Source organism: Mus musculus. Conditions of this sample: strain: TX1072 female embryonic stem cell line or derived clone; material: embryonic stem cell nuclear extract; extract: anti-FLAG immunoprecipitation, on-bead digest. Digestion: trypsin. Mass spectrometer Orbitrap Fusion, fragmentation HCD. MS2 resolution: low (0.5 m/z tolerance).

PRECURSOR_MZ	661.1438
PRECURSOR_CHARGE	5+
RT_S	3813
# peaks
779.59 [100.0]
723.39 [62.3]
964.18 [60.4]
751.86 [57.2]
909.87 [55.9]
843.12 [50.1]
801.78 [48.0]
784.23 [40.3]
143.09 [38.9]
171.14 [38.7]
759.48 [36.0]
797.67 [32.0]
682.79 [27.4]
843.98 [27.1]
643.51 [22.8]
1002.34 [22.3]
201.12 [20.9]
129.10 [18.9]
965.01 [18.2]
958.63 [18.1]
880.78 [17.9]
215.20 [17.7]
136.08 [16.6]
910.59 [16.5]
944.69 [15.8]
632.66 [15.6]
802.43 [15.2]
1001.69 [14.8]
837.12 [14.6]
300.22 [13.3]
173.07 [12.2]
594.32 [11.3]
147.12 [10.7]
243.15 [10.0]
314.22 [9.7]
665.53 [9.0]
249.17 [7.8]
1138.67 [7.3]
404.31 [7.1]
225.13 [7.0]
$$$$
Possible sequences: {"VAELYSIHNSGDKSDIQDLLESVRLDKEK": "very high, 99%"}
Elemental formula: C142H233N39O51
Calculated mass: 3300.6838 Da
Error: -0.3 ppm
Explained intensity: 50%
Protein's organism: Mus musculus
Observed mass: 3300.683 Da
Stretches of unproven order: V1-A2, I7-N9, S10-K13, D15-Q17, L19-D26, K27-E28
Marked peaks:
129.10,y1-18
136.08,imm. Y
143.09,a2
147.12,y1
171.14,b2
300.22,b3
404.31,y3
665.53,y11^2
723.39,y12^2
751.86,b14^2
759.48,y20^3
843.12,y22^3 or y14^2
880.78,y23^3
909.87,y24^3
944.69,y16^2
964.18,y25^3
1001.69,y26^3